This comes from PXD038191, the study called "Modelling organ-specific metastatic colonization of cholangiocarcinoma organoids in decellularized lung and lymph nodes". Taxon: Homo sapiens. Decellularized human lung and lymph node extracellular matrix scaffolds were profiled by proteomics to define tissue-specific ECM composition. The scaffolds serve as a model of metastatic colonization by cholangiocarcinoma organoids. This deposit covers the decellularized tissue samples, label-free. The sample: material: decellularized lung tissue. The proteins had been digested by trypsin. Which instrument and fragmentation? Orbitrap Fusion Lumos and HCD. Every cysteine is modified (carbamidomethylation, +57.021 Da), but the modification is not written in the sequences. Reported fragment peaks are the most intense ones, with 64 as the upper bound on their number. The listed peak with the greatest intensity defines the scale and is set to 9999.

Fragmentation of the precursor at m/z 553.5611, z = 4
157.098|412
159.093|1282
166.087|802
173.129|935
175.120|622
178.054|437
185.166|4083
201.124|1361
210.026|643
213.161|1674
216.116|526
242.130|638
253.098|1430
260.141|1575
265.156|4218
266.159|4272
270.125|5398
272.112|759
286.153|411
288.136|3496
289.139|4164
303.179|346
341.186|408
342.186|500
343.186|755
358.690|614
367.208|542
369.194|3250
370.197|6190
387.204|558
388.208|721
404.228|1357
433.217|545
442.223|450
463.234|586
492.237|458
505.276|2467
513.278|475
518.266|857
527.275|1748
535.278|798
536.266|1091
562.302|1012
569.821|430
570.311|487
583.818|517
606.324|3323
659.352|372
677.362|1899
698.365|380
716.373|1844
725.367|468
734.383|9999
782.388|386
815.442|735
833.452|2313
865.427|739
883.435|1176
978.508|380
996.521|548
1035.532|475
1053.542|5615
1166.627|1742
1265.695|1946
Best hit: VLPIDHVYGTLGIVGATTTQR
ID confidence: 0.99
Modified residues: none
Error: +4.2 ppm
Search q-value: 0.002
Organism: Homo sapiens
Measured neutral mass: 2210.215 Da
Termini: one end was not made by the enzyme
Residues the ladder does not order: V1-L2, P3-G12
Ion assignments:
157.098|412 ?
159.093|1282 ?
166.087|802 ?
173.129|935 ?
175.120|622 y1
178.054|437 ?
185.166|4083 a2
201.124|1361 ?
210.026|643 ?
213.161|1674 b2
216.116|526 ?
242.130|638 ?
253.098|1430 ?
260.141|1575 ?
265.156|4218 ?
266.159|4272 ?
270.125|5398 ?
272.112|759 ?
286.153|411 y2-17
288.136|3496 ?
289.139|4164 ?
303.179|346 y2
341.186|408 ?
342.186|500 ?
343.186|755 ?
358.690|614 y7-18^2
367.208|542 ?
369.194|3250 ?
370.197|6190 ?
387.204|558 y3-17
388.208|721 ?
404.228|1357 y3
433.217|545 ?
442.223|450 ?
463.234|586 int. PIDH
492.237|458 ?
505.276|2467 y4
513.278|475 ?
518.266|857 ?
527.275|1748 ?
535.278|798 ?
536.266|1091 ?
562.302|1012 int. PIDHV
569.821|430 ?
570.311|487 ?
583.818|517 ?
606.324|3323 y5
659.352|372 y6-18
677.362|1899 y6
698.365|380 ?
716.373|1844 y7-18
725.367|468 int. PIDHVY
734.383|9999 y7
782.388|386 ?
815.442|735 y8-18
833.452|2313 y8
865.427|739 ?
883.435|1176 ?
978.508|380 ?
996.521|548 ?
1035.532|475 ?
1053.542|5615 ?
1166.627|1742 ?
1265.695|1946 b12